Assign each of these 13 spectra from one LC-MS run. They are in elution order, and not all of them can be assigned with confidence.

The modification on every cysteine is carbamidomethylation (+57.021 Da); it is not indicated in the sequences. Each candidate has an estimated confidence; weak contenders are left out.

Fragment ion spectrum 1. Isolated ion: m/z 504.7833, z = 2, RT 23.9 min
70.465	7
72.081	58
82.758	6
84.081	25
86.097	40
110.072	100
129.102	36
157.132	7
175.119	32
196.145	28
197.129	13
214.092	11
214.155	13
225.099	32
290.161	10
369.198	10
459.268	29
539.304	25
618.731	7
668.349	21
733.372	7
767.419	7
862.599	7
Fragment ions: 72.081 (imm V); 86.097 (imm L/I); 110.072 (imm H); 175.119 (y1); 214.155 (a2); 369.198 (y3); 539.304 (y5); 668.349 (y6); 767.419 (y7)
What it could be:
1. QLVEGIGHR (99%)
Calculated mass: 1007.5512 Da | Share of listed intensity explained: 58% | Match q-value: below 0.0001

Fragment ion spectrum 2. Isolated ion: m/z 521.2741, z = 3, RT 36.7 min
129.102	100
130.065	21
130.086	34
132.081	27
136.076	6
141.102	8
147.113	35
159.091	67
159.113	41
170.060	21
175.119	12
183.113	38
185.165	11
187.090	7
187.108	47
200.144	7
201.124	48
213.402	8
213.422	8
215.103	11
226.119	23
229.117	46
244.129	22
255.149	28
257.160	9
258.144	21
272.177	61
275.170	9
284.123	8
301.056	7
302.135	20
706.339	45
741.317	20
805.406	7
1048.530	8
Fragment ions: 129.102 (y1-18); 130.086 (y1-17); 147.113 (y1); 201.124 (a2); 226.119 (int VSG-18); 229.117 (b2); 244.129 (int VSG); 257.160 (y2-18); 258.144 (y2-17); 275.170 (y2); 284.123 (int DVS-18); 302.135 (int DVS); 706.339 (y7); 805.406 (y8); 1048.530 (y10)
What it could be:
1. LDVSVDKVSGSAEQK (90%)
Calculated mass: 1560.7995 Da | Share of listed intensity explained: 49% | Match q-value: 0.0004

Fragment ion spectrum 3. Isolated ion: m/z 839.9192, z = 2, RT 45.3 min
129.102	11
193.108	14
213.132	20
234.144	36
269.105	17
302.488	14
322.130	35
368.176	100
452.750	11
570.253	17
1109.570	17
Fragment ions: 129.102 (y1-18); 234.144 (y2); 269.105 (int HM); 368.176 (b3); 570.253 (b5); 1109.570 (y10)
What it could be:
1. MVHMAPYTQSSIVSK (60%)
2. something unlisted (40%)

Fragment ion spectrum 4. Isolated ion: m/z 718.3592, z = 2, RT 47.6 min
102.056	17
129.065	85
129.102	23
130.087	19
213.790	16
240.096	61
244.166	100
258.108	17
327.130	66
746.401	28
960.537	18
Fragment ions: 102.056 (a1); 129.102 (y1-18); 130.087 (y1-17); 240.096 (b2-18); 244.166 (y2); 258.108 (b2); 327.130 (b3-18); 746.401 (y8); 960.537 (y10)
What it could be:
1. EQSMTITGGSSLPK (90%)
Calculated mass: 1434.7024 Da | Share of listed intensity explained: 78% | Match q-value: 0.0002

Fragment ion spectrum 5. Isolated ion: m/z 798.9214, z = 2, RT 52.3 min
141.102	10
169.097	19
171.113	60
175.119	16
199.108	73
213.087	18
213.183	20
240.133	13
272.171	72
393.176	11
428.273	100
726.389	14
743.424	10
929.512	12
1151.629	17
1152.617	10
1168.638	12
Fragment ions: 141.102 (int PA-28); 169.097 (int PA); 171.113 (int TP-28); 175.119 (y1); 199.108 (int TP); 213.087 (b2-18); 240.133 (int PAA); 272.171 (y2); 428.273 (y3); 726.389 (y6-17); 743.424 (y6); 929.512 (y8); 1151.629 (y11-17); 1168.638 (y11)
What it could be:
1. [+42.0106]-STPTPAASVISDRPR (90%)
Calculated mass: 1595.8267 Da | Share of listed intensity explained: 92% | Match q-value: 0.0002

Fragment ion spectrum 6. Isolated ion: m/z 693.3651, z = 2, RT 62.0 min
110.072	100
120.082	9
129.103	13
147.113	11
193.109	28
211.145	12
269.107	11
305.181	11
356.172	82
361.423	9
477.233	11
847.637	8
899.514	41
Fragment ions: 110.072 (imm H); 120.082 (imm F); 129.103 (y1-18); 147.113 (y1); 211.145 (int PL); 269.107 (int HM); 305.181 (y3); 356.172 (b3); 477.233 (y5); 899.514 (y9)
What it could be:
1. FAHMPLVLGDGTK (90%)
Calculated mass: 1384.7173 Da | Share of listed intensity explained: 87% | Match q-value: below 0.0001

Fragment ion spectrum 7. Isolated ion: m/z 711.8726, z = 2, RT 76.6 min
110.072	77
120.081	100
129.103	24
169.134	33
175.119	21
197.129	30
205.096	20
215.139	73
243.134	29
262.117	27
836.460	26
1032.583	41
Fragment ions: 120.081 (imm F); 169.134 (int PV-28); 175.119 (y1); 197.129 (int PV); 205.096 (b2); 215.139 (int LT); 262.117 (b3); 836.460 (y8); 1032.583 (y10)
What it could be:
1. FGGEPVAAALTAYR (90%)
Calculated mass: 1421.7303 Da | Share of listed intensity explained: 74% | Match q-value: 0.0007

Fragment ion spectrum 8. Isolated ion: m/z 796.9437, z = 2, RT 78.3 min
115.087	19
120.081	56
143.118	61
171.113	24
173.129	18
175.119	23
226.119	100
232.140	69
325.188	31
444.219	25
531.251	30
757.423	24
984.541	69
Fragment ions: 143.118 (a2); 171.113 (b2); 175.119 (y1); 226.119 (int PQ); 232.140 (y2); 325.188 (int INP); 444.219 (y4); 531.251 (y5); 757.423 (y7); 984.541 (y10)
What it could be:
1. GINPQVGAVLLSPDGR (90%)
Calculated mass: 1591.8682 Da | Share of listed intensity explained: 83% | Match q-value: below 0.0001

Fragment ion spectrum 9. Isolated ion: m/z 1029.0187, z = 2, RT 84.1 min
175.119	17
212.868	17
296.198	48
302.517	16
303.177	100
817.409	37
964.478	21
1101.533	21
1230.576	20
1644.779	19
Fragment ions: 175.119 (y1); 296.198 (b3-18); 303.177 (y2); 817.409 (y8); 964.478 (y9); 1101.533 (y10); 1230.576 (y11); 1644.779 (y15)
What it could be:
1. VTLVGDELEHFGTAGLDQR (90%)
Calculated mass: 2056.0225 Da | Share of listed intensity explained: 90% | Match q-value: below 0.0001

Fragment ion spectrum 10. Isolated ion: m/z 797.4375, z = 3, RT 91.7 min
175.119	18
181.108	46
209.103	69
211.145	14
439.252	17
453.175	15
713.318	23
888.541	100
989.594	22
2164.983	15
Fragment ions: 175.119 (y1); 181.108 (a2); 209.103 (b2); 211.145 (int LP); 439.252 (int PLLD); 453.175 (b4); 713.318 (b6); 888.541 (y8); 989.594 (y9)
What it could be:
1. HADEFLPLLDLHTPIVPAVHR (90%)
Calculated mass: 2389.2906 Da | Share of listed intensity explained: 96% | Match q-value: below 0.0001

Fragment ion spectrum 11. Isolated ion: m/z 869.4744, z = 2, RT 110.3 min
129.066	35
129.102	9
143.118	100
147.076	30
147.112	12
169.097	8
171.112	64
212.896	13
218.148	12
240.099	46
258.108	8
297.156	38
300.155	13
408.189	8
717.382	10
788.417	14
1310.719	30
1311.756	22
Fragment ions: 129.102 (y1-18); 143.118 (a2); 147.112 (y1); 169.097 (int PA); 171.112 (b2); 218.148 (y2); 240.099 (int EQ-18); 258.108 (int EQ); 297.156 (int QPA); 300.155 (b3); 717.382 (y7); 788.417 (y8); 1310.719 (y13)
What it could be:
1. GIEQPAQLIAEAVAEAK (90%)
Calculated mass: 1736.9309 Da | Share of listed intensity explained: 77% | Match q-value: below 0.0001

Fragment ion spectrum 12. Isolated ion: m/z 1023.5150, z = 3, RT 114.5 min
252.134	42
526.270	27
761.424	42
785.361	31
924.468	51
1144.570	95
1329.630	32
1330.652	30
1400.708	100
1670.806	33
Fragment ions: 761.424 (y7); 785.361 (b8); 924.468 (y8); 1144.570 (y10); 1329.630 (y12); 1330.652 (b27-18^2); 1400.708 (y13)
What it could be:
1. AGGADYLHTLTSIVPTAANAGYYASIVSER (60%)
2. something unlisted (40%)

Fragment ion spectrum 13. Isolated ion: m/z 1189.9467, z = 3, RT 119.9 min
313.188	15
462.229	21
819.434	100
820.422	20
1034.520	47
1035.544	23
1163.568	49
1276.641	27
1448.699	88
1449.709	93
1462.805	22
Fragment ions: 313.188 (b3); 462.229 (y4); 819.434 (y7); 1034.520 (y9); 1163.568 (y10); 1276.641 (y11); 1448.699 (y13); 1449.709 (y13+i); 1462.805 (b13)
What it could be:
1. LQATEEPRPDVIITEIGGTVGDIESQPFIESAR (90%)
Calculated mass: 3566.8104 Da | Share of listed intensity explained: 92% | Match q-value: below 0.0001

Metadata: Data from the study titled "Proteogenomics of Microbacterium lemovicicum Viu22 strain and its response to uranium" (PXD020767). The biological material was derived from Microbacterium sp. LEw-1055. Recorded for this sample: strain: Viu22. Peptides were produced with trypsin as the protease. Measured on Q Exactive HF.